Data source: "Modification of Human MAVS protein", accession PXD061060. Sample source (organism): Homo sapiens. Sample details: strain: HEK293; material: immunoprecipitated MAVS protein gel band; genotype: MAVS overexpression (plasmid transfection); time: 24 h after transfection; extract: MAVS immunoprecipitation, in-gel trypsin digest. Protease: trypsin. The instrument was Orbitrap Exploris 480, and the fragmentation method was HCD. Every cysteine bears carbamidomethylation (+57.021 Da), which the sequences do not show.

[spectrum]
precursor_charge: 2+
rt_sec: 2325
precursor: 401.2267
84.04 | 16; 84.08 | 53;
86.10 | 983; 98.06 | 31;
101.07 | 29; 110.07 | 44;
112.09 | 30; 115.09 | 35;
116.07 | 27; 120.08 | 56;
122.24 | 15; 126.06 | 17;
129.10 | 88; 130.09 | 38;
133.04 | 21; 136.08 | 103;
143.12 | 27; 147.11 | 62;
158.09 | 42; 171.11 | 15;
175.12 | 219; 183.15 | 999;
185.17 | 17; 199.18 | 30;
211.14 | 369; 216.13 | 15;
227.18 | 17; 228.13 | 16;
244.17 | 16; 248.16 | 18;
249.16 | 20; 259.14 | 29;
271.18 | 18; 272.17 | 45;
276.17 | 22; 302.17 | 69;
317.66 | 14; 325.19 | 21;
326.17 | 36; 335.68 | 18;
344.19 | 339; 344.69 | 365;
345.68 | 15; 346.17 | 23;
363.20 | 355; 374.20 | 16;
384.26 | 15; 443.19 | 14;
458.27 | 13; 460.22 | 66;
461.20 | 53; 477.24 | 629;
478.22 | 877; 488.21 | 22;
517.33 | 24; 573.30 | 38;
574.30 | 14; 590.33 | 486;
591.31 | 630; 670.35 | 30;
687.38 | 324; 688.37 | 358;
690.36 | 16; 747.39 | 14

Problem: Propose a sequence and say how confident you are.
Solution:
#1 IPLDTSR (prob. 95%)

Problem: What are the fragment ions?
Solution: 86.10 is Imm-L/I, 112.09 is Imm-R-NH3, 158.09 is y1-NH3, 175.12 is y1, 183.15 is a2, 211.14 is b2, 326.17 is int(PLD), 335.68 is y6-H2O++, 344.69 is y6++, 346.17 is y3-NH3, 363.20 is y3, 460.22 is y4-H2O, 461.20 is y4-NH3, 478.22 is y4, 573.30 is y5-H2O, 591.31 is y5, 670.35 is y6-H2O, 688.37 is y6

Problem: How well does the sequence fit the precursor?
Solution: theoretical_mz=401.2269; error=-0.5 ppm.

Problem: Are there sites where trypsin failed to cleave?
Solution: No missed sites.

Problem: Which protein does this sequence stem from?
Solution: Kalirin (KALRN, O60229), residues 2948 to 2954.

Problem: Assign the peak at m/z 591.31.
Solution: m/z 591.31 = y5; the last 5 residues (LDTSR), charge 1+.